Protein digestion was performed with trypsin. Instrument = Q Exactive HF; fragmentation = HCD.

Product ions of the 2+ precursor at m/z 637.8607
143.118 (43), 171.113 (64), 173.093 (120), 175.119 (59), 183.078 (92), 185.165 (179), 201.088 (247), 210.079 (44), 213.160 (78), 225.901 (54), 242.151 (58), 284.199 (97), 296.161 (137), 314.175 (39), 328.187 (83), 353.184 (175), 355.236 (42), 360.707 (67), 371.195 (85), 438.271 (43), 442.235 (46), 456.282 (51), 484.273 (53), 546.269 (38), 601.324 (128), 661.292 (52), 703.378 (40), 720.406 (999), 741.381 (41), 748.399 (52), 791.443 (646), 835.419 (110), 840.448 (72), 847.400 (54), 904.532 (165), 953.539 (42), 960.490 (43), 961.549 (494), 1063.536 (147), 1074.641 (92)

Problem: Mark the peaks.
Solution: 143.118: internal LG-CO | 171.113: internal LG | 173.093: a2 | 175.119: y1 | 183.078: b2-H2O | 201.088: b2 | 242.151: internal ALG | 284.199: internal LGL | 296.161: b3-H2O | 314.175: b3 | 353.184: b4-H2O | 355.236: internal ALGL | 360.707: y6++ | 371.195: b4 | 456.282: a5 | 484.273: b5 | 703.378: y6-NH3 | 720.406: y6 | 791.443: y7 | 840.448: b9 | 904.532: y8 | 953.539: b10 | 961.549: y9 | 1074.641: y10

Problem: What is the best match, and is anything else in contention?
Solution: EALGLAPSTLFR
Est. probability: 99%

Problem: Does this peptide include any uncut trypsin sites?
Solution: No missed sites.

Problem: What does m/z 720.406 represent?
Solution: m/z: 720.406 | Ion: y6 | Description: the last 6 residues (PSTLFR), charge 1+